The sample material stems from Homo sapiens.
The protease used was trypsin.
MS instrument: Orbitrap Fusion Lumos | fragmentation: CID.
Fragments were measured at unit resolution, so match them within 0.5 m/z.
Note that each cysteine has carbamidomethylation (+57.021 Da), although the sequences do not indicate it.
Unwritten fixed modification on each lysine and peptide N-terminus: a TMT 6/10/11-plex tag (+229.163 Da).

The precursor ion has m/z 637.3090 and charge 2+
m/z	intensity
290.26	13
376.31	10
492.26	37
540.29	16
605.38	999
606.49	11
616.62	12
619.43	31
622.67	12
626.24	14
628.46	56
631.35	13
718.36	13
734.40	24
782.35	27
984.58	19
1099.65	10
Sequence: FDIEM(+15.99)SMR
Match confidence: 75%
Lower-ranked matches: FDIEMSM(+15.99)R, 20%
The site of the modification is ambiguous.
Source protein: Neurolysin, mitochondrial (NLN, Q9BYT8) | Position in protein: 132-139 | Measured neutral mass: 1272.603 Da
Assigned peaks, taking the likeliest candidate: [(605.38, "b3"), (628.46, "precursor-H2O(2+)"), (492.26, "b2"), (782.35, "y6"), (734.40, "b4"), (606.49, "b3 iso1")]